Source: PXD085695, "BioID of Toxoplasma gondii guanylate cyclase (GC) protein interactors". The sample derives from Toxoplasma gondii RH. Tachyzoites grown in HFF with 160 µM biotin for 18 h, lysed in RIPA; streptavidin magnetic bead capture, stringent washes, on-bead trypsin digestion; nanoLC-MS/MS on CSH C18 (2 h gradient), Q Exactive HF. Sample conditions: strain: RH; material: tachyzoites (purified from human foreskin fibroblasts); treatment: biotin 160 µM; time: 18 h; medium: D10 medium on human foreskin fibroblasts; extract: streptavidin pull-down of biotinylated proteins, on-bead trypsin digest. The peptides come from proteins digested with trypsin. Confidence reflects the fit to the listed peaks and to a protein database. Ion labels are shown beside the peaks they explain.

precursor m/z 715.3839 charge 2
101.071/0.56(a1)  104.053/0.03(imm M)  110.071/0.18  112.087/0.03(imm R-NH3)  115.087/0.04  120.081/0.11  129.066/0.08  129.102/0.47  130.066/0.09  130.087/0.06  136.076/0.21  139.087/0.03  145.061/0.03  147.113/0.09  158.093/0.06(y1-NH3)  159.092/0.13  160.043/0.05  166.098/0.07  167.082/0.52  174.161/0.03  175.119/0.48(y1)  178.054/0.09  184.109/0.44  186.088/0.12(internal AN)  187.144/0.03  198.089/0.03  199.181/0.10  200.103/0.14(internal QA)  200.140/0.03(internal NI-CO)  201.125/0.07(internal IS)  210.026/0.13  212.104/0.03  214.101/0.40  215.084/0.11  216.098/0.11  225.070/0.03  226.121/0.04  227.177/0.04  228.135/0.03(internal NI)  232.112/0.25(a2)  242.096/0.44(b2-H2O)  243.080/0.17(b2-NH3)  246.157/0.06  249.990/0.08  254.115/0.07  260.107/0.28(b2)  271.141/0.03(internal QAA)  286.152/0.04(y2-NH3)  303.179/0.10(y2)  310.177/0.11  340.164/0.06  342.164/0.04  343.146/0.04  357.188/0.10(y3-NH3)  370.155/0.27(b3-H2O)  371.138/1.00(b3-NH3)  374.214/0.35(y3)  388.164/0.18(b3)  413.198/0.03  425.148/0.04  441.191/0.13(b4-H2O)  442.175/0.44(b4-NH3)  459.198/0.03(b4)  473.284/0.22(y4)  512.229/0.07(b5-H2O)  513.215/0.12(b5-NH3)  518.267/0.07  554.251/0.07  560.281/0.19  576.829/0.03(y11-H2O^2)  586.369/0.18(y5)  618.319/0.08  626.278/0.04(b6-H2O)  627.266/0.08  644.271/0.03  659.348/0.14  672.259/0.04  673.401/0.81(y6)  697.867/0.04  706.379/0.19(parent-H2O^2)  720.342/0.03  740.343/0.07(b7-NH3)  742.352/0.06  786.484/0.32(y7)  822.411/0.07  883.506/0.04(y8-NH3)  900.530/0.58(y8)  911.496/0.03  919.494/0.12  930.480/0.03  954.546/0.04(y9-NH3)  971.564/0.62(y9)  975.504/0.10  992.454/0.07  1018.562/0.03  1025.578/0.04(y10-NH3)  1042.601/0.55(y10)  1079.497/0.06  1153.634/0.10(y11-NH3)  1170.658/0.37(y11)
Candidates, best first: {"QMQAANISLVAQR": "high"}
Mods: none
Chemical formula: C59H104N20O19S
Error: +1.8 ppm
Matched intensity: 63%
Bonds covered: 11 of 12
Source protein: AP complex subunit beta (BN1205_090420, B9QK09)
Species: Toxoplasma gondii
Order not shown by the fragments: Q1-M2